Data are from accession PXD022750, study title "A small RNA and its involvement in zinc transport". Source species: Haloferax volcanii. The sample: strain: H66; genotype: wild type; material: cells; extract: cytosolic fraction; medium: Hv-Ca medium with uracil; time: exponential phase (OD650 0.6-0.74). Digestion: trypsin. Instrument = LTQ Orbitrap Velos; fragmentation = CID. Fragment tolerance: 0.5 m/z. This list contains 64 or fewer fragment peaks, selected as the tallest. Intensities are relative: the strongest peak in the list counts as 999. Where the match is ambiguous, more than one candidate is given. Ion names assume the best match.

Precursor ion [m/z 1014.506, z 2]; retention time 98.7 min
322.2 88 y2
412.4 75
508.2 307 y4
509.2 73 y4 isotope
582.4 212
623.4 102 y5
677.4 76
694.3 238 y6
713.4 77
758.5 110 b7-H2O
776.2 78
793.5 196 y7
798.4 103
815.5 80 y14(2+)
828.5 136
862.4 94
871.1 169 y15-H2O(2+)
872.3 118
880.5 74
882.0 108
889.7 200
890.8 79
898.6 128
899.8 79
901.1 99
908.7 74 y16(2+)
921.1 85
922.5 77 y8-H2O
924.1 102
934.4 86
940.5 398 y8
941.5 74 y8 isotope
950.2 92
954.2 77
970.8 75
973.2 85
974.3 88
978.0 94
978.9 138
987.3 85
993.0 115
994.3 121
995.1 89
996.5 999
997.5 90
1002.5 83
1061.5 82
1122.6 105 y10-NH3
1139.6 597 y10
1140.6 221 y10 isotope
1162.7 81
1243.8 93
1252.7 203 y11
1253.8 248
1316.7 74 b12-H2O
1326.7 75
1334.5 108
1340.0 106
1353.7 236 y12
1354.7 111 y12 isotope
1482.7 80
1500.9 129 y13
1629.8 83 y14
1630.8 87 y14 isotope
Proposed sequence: LVGEEFTIQAFVADGEFR (near certain, 99%)
Modifications: none; Calculated monoisotopic mass: 2027.0000 Da; Protein: Phosphoribosylamine--glycine ligase (purD, A0A558GD08); Residues: 186-203; Precursor neutral mass: 2026.997 Da; Residues whose order the peaks leave open: L1-V2, G3-E4, Q9-A10, G15-E16, F17-R18